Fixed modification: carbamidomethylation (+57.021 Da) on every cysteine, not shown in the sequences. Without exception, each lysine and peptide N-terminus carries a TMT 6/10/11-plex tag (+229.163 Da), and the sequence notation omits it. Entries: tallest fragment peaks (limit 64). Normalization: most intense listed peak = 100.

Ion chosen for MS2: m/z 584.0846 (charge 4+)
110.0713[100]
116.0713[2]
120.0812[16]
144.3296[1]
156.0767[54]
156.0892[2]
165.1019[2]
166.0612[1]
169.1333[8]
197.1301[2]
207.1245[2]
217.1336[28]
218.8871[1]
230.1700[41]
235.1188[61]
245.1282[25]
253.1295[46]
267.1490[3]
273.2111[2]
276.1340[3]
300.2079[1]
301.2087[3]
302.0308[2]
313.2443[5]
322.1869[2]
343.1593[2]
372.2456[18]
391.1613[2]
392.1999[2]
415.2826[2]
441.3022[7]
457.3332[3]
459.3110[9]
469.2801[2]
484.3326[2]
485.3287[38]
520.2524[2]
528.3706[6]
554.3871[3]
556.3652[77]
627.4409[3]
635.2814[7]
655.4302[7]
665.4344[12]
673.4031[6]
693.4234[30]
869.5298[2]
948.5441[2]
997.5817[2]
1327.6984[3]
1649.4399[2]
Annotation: 110.0713 imm(H), 120.0812 imm(F), 156.0767 y1, 169.1333 int(PV-CO), 197.1301 int(PV), 217.1336 int(PF-CO), 230.1700 tag ion, 235.1188 y2-H2O, 245.1282 int(PF), 253.1295 y2, 273.2111 a1, 276.1340 int(FQ), 301.2087 b1, 322.1869 int(LAH), 343.1593 int(QDV), 372.2456 b2, 391.1613 int(FQD), 392.1999 int(PFF), 441.3022 int(TK-H2O), 457.3332 a3, 459.3110 int(TK), 469.2801 b7 2+, 485.3287 b3, 520.2524 int(PFFQ), 528.3706 a4, 554.3871 int(KPV), 556.3652 b4, 635.2814 int(PFFQD), 655.4302 int(VTKP), 665.4344 a5, 673.4031 int(DVTK), 693.4234 b5, 1327.6984 b10
Candidate peptides:
1. AALAHPFFQDVTKPVPH, 0.99
Modifications: only the fixed ones | Elemental formula: C105[13C]8H171N25[15N]2O26 | Monoisotopic mass: 2332.3098 Da | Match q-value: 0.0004 | Protein: Cyclin-dependent kinase 2 (CDK2, P24941) | Neutral mass: 2332.309 Da | Termini: one end was not made by the enzyme | Residues the ladder does not order: P6-F7, F8-D10, V11-V15

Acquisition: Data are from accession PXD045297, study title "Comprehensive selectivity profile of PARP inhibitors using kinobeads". The origin of the sample is Homo sapiens. Recorded for this sample: material: lysate mix of HEK293, K-562, HepG2 cells and placenta; method: kinobeads pull-down, TMT labelled. Protein cleavage by trypsin.